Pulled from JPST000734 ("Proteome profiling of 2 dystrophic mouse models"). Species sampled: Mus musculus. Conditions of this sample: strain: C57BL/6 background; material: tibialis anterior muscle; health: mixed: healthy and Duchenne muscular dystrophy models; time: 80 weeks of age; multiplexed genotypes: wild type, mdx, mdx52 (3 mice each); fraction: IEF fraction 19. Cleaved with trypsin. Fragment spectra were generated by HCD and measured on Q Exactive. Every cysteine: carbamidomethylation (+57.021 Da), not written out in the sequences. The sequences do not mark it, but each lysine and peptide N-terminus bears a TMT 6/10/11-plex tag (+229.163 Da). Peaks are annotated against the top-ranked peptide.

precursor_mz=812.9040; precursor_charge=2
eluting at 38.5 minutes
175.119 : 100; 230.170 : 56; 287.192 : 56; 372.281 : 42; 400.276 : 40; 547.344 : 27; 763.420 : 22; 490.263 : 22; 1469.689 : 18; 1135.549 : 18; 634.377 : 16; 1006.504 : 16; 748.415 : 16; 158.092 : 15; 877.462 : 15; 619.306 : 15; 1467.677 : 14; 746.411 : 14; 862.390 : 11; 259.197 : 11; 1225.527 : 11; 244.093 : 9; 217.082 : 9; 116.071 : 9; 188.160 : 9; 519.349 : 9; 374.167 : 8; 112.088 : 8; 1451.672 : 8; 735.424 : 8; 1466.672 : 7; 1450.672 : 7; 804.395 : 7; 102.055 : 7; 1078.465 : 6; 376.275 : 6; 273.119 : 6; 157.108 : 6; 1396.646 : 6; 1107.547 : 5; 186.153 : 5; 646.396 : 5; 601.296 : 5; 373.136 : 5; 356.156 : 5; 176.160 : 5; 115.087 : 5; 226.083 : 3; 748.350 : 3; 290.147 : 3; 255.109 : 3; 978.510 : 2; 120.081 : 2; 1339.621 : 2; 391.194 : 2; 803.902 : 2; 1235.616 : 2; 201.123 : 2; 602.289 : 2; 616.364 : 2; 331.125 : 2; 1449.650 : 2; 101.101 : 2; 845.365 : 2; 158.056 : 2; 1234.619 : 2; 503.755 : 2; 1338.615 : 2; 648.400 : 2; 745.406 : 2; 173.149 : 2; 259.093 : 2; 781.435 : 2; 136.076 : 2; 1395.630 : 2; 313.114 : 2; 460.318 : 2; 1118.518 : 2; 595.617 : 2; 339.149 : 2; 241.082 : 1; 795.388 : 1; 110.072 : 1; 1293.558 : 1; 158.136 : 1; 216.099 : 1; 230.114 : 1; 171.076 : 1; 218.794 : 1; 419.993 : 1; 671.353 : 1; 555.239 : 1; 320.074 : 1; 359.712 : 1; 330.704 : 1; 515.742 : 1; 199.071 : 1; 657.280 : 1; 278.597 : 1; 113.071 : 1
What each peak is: {"y1": 175.119, "tag ion": 230.170, "b1": 287.192, "a2": 372.281, "b2": 400.276, "b3": 547.344, "b5": 763.420, "y4": 490.263, "b8": 1135.549, "b4": 634.377, "b7": 1006.504, "y1-17": 158.092, "b6": 877.462, "y5": 619.306, "y7": 862.390, "a1": 259.197, "y10": 1225.527, "internal EN": 244.093, "internal SE": 217.082, "a3": 519.349, "y3-17": 374.167, "immonium R-17": 112.088, "a5": 735.424, "p-17^2": 804.395, "immonium E": 102.055, "y9": 1078.465, "y2-17": 273.119, "y1-18": 157.108, "a8": 1107.547, "y5-18": 601.296, "internal ENE": 373.136, "internal EN-18": 226.083, "y6": 748.350, "y2": 290.147, "a7": 978.510, "immonium F": 120.081, "y11 iso1": 1339.621, "y3": 391.194, "p-18^2": 803.902, "b9 iso1": 1235.616, "internal VT": 201.123, "b4-18": 616.364, "internal SEN": 331.125, "y7-17": 845.365, "b9": 1234.619, "y11": 1338.615, "b5-18": 745.406, "internal EE": 259.093, "internal SEN-18": 313.114, "b8-17": 1118.518, "internal EE-18": 241.082, "internal EN-28": 216.099, "internal SE-18": 199.071}
Matches:
1. GIFSENEEVTDR (confidence 99%)
Elemental formula: C66[13C]4H110N17[15N]O26 | Monoisotopic mass: 1623.7943 Da | Error: -0.5 ppm | Bonds covered: 11 of 11 | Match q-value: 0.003 | Protein match: Sarcoplasmic/endoplasmic reticulum calcium ATPase 1 (Atp2a1, Q8R429) | Protein's organism: Mus musculus | Neutral mass: 1623.793 Da | Cleavage: one end was not made by the enzyme | Order not fixed by the main ion series: none